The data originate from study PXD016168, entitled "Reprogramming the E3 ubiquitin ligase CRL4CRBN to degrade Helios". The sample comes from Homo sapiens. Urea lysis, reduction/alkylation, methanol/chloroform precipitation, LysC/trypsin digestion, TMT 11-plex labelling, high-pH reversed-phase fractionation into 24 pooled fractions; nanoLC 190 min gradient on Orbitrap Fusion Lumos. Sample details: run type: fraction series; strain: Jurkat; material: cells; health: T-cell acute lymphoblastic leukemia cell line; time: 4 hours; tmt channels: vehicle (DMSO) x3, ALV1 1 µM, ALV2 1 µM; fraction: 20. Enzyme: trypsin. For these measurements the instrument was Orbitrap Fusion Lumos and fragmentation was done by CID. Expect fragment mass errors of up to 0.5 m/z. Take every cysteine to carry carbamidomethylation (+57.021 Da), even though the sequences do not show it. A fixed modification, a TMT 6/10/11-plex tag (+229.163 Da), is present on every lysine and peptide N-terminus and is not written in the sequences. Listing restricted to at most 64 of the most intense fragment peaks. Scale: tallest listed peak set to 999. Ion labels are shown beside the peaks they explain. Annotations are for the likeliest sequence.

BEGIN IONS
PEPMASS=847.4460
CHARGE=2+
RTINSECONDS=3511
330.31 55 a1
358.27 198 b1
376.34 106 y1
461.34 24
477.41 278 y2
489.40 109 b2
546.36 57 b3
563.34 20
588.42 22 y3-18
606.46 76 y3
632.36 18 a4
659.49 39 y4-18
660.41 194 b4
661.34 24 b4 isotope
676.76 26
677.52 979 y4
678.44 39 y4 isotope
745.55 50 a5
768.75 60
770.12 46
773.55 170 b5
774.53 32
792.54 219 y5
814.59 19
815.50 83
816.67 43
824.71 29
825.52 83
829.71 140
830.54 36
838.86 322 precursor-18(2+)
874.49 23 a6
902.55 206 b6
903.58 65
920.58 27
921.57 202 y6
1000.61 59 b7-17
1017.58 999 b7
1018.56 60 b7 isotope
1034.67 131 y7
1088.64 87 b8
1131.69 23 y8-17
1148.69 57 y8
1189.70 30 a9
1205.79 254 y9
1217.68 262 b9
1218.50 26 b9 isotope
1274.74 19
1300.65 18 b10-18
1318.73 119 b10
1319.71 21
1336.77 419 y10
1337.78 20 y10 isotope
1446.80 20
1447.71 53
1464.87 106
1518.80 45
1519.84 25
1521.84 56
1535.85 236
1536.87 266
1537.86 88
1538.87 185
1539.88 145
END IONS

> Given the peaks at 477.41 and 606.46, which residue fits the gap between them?
That is a gap of 129.05, so it matches glutamate (E) (residue mass 129.04).

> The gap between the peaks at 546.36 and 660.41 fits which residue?
The gap comes to 114.05. The residue that fits is asparagine (N), residue mass 114.04.

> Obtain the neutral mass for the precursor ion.
1692.877 Da, found by subtracting 1.00728 from the m/z and multiplying the difference by 2.

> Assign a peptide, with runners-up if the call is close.
QMGNLEDAETK
Confidence in the match: 99%
Other contenders: -

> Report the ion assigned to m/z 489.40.
m/z 489.40 is b2: the first 2 residues (QM), charge 1+.

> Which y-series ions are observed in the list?
y1, y2, y3, y4, y5, y6, y7, y8, y9 and y10.

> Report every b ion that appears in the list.
b1, b2, b3, b4, b5, b6, b7, b8, b9 and b10.

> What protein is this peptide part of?
Protein ELYS (AHCTF1, Q8WYP5), residues 1376 to 1386.